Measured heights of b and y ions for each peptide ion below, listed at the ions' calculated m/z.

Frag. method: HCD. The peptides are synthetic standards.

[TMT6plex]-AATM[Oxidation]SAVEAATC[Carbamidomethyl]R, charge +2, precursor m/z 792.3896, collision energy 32
964.45(33) "y9"
877.42(33) "y8"
578.27(100) "y5"
473.29(33) "b3"
372.24(67) "b2"
301.21(67) "b1"
175.12(33) "y1"

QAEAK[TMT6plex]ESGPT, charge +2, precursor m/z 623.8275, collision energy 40
1047.55(13) "y8"
1030.54(6) "b8"
918.51(16) "y7"
886.48(4) "b6"
847.47(12) "y6"
757.44(6) "b5"
515.77(7) "b8^2+"
329.15(11) "b3"
274.14(13) "y3"
217.12(100) "y2"
200.10(15) "b2"

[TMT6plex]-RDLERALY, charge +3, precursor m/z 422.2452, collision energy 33
879.46(6) "y7"
764.43(41) "y6"
651.35(16) "y5"
542.33(6) "b7^2+"
522.30(20) "y4"
485.79(6) "b6^2+"
450.27(12) "b5^2+"
372.22(20) "b4^2+"
307.69(8) "b3^2+"
295.17(12) "y2"
251.15(90) "b2^2+"
193.64(16) "b1^2+"
182.08(100) "y1"

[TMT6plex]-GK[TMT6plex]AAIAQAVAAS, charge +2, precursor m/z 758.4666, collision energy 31
1169.74(2) "b8"
1098.70(2) "b7"
970.64(2) "b6"
899.61(2) "b5"
786.52(2) "b4"
705.95(25) "b11^2+"
670.43(71) "b10^2+"
634.91(85) "b9^2+"
585.37(100) "b8^2+"
549.86(39) "b7^2+"
485.83(7) "b6^2+"
177.09(1) "y2"

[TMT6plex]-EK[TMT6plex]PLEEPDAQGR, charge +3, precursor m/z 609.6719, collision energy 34
1111.54(2) "y10"
901.40(3) "y8"
826.95(5) "b11^2+"
798.44(5) "b10^2+"
772.36(5) "y7"
734.90(12) "y11^2+"
734.41(7) "b9^2+"
716.47(2) "b2"
698.89(53) "b8^2+"
643.32(23) "y6"
641.38(2) "b7^2+"
592.85(59) "b6^2+"
556.27(2) "y10^2+"
546.26(3) "y5"
528.33(50) "b5^2+"
463.81(22) "b4^2+"
431.24(100) "y4"
407.27(5) "b3^2+"
360.20(4) "y3"
359.21(10) "b1"
358.74(61) "b2^2+"
322.16(8) "y6^2+"
232.14(5) "y2"
175.12(16) "y1"

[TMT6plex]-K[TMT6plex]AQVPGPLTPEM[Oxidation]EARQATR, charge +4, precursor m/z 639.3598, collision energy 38
885.59(10) "b4"
835.42(8) "y15^2+"
788.98(2) "b11^2+"
786.89(3) "y14^2+"
786.52(11) "b3"
758.38(3) "y13^2+"
702.40(2) "y6"
675.93(10) "b9^2+"
658.47(3) "b2"
653.31(3) "y11^2+"
625.41(11) "b8^2+"
602.79(3) "y10^2+"
587.43(3) "b1"
568.86(3) "b7^2+"
557.28(2) "y15^3+"
520.34(32) "b6^2+"
505.92(1) "y13^3+"
491.83(2) "b5^2+"
489.74(2) "y8^2+"
475.26(4) "y4"
443.30(46) "b4^2+"
416.23(2) "y7^2+"
393.77(100) "b3^2+"
351.70(15) "y6^2+"
347.20(2) "y3"
329.74(11) "b2^2+"
294.22(7) "b1^2+"
276.17(2) "y2"
175.12(26) "y1"

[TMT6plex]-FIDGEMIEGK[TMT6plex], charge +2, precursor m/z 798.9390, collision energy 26
1220.64(15) "y9"
1164.58(17) "b8"
1107.56(21) "y8"
1035.54(11) "b7"
992.53(70) "y7"
935.51(4) "y6"
922.45(13) "b6"
806.46(15) "y5"
791.41(19) "b5"
675.42(12) "y4"
662.37(4) "b4"
605.35(100) "b3"
562.34(21) "y3"
490.32(23) "b2"
433.30(42) "y2"
377.24(34) "b1"
376.28(12) "y1"

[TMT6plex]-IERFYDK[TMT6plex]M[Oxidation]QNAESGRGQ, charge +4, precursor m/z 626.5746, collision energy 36
1053.56(3) "b6"
946.43(5) "y9"
818.38(14) "y8"
783.38(23) "y12^2+"
725.87(11) "y11^2+"
715.37(4) "b14^3+"
705.91(2) "b7^2+"
704.33(24) "y7"
696.36(3) "b13^3+"
678.00(2) "y15^3+"
667.35(7) "b12^3+"
633.30(32) "y6"
624.33(7) "b11^3+"
600.66(11) "b10^3+"
562.64(2) "b9^3+"
527.28(100) "b6^2+"
519.95(4) "b8^3+"
504.25(49) "y5"
472.30(14) "b2"
470.94(8) "b7^3+"
469.77(4) "b5^2+"
417.22(11) "y4"
388.24(3) "b4^2+"
360.20(2) "y3"
343.25(9) "b1"
314.70(22) "b3^2+"
204.10(12) "y2"
147.08(9) "y1"

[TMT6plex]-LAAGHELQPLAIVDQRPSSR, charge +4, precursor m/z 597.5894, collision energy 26
1049.59(4) "b8"
921.54(3) "b7"
854.97(10) "y15^2+"
829.48(12) "b14^2+"
808.45(3) "b6"
790.45(22) "y14^2+"
733.91(22) "y13^2+"
730.40(4) "y6"
722.43(3) "b12^2+"
679.41(4) "b5"
669.88(100) "y12^2+"
665.89(6) "b11^2+"
630.37(3) "b10^2+"
621.35(4) "y11^2+"
616.00(1) "y16^3+"
573.83(1) "b9^2+"
564.81(6) "y10^2+"
542.35(7) "b4"
529.29(3) "y9^2+"
525.30(58) "b8^2+"
461.27(31) "b7^2+"
446.92(6) "y12^3+"
446.24(1) "y4"
404.73(49) "b6^2+"
365.70(49) "y6^2+"
340.21(15) "b5^2+"

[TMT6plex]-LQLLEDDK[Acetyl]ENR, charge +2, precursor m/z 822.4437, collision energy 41
1301.63(5) "y10"
1226.68(1) "b8"
1173.57(7) "y9"
1060.49(9) "y8"
1056.58(17) "b7"
947.41(9) "y7"
941.55(10) "b6"
826.52(11) "b5"
818.36(12) "y6"
703.34(48) "y5"
697.48(21) "b4"
588.31(87) "y4"
584.40(45) "b3"
471.31(100) "b2"
418.20(9) "y3"
343.25(91) "b1"
289.16(66) "y2"
175.12(63) "y1"

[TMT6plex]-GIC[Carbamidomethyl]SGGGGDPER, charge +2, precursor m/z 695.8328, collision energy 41
990.45(27) "b9"
875.42(4) "b8"
831.36(2) "y9"
818.40(4) "b7"
761.38(3) "b6"
744.33(2) "y8"
704.36(3) "b5"
647.34(4) "b4"
560.31(8) "b3"
401.21(100) "y3"
400.28(10) "b2"
304.16(2) "y2"
287.19(17) "b1"
175.12(44) "y1"

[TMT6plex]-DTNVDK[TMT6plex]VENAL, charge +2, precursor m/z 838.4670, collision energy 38
1359.75(2) "b8"
1331.74(10) "y10"
1230.69(8) "y9"
1131.64(4) "b6"
1116.65(6) "y8"
1017.58(13) "y7"
902.55(41) "y6"
774.38(100) "b5"
772.92(39) "b10^2+"
737.40(93) "b9^2+"
680.38(69) "b8^2+"
666.37(24) "y10^2+"
659.36(22) "b4"
615.86(43) "b7^2+"
566.32(62) "b6^2+"
560.29(32) "b3"
446.24(17) "b2"
345.20(57) "b1"
203.14(2) "y2"
132.10(2) "y1"